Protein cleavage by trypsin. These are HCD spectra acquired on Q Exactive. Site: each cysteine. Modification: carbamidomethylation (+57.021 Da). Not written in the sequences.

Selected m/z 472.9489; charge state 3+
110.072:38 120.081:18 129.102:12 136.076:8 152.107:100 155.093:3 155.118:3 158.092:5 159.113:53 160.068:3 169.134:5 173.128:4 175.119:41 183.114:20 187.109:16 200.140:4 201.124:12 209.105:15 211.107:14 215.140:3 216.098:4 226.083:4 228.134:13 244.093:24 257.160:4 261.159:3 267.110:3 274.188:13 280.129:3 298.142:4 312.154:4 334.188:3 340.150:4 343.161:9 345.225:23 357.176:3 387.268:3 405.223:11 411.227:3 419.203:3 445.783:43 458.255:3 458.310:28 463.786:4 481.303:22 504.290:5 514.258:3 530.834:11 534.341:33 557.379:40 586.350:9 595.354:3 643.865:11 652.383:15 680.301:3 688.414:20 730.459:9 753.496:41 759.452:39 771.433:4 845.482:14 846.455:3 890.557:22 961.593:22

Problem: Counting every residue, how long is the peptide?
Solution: 12 residues in total.

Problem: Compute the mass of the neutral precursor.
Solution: 1415.825 Da, the result of (m/z minus 1.00728) times 3.

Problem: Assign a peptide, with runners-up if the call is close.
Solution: LNEVAHK[Crotonyl]VIAVR
Estimated confidence: very high, 99%
Runners-up: none

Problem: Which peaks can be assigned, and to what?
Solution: 445.783 = y7++ | 175.119 = y1 | 753.496 = y6 | 557.379 = y5 | 110.072 = H immonium | 458.310 = y4 | 244.093 = int(NE) | 345.225 = y3 | 890.557 = y7 | 961.593 = y8 | 481.303 = y8++ | 652.383 = y11++ | 209.105 = int(AH) | 211.107 = b2-NH3 | 228.134 = b2 | 274.188 = y2 | 643.865 = y11-NH3++ | 405.223 = int(AHK[Crotonyl]) | 530.834 = y9++ | 343.161 = int(NEV) | 586.350 = y10-H2O++ | 504.290 = int(VAHK[Crotonyl]) | 158.092 = y1-NH3 | 216.098 = int(NE-CO) | 226.083 = int(NE-H2O) | 257.160 = y2-NH3 | 340.150 = b3-NH3 | 200.140 = a2 | 595.354 = y10++ | 357.176 = b3 | 334.188 = int(HK[Crotonyl])

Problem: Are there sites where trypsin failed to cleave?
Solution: None were missed.